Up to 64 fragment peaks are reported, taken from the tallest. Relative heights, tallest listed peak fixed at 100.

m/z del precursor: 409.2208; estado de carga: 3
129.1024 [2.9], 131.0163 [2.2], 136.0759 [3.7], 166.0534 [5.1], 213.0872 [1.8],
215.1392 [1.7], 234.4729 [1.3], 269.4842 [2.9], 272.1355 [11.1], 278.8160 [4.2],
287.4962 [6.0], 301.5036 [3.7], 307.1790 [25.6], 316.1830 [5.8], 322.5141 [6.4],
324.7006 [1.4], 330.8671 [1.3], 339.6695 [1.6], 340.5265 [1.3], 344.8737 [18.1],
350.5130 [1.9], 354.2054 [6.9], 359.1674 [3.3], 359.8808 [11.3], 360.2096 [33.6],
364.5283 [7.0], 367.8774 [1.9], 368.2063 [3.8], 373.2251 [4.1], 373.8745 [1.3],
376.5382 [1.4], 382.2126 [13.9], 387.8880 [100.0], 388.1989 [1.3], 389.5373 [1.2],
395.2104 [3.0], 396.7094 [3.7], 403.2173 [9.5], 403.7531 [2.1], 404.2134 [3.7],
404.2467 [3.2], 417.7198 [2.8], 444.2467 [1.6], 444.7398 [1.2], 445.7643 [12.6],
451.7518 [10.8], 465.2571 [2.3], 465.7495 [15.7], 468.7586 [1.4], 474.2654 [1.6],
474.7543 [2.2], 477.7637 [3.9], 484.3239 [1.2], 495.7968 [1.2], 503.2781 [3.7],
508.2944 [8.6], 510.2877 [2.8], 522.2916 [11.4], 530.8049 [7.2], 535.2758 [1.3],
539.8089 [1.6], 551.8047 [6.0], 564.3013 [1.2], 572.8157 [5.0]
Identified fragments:
| m/z | ion |
|---|---|
| 166.0534 | y(1) +M[Oxidation] |
| 477.7637 | y(7)²⁺ |
| 535.2758 | y(8)²⁺ +D |
| 272.1355 | b(2) +RD |
| 359.1674 | b(3) +S |
| 339.6695 | b(5)²⁺ +YR |
| 417.7198 | b(6)²⁺ +R |
| 474.2654 | b(7)²⁺ +I |
| 530.8049 | b(8)²⁺ +L |
| 215.1392 | y(2)-CH4SO |
| 484.3239 | y(4)-CH4SO |
| 445.7643 | y(7)-CH4SO²⁺ |
| 468.7586 | y(7)-H2O²⁺ |
| 503.2781 | y(8)-CH4SO²⁺ |
| 465.2571 | b(7)-H2O²⁺ |
| 465.7495 | b(7)-NH3²⁺ |
| 522.2916 | b(8)-NH3²⁺ |
| 387.8880 | prec-CH4SO³⁺ |
| 403.2173 | prec-H2O³⁺ |
| 136.0759 | imm Y |
Peptide: RDSYRRILM[Oxidation], 99%
Modified residues: oxidation on M9; Calculated monoisotopic mass: 1224.6397 Da; Mass error: +0.7 ppm; Bonds covered: 7 of 8

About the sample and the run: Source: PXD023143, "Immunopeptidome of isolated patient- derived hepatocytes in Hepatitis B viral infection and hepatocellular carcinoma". The sample was prepared from Homo sapiens. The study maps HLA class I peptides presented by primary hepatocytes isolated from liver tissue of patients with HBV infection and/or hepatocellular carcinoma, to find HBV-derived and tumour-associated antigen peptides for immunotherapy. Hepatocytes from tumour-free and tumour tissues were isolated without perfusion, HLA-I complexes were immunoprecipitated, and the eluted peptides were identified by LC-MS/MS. Recorded for this sample: extract: HLA-I bound peptides (immunoprecipitation). Digestion enzyme: none used. Setup: Orbitrap Fusion Lumos, HCD.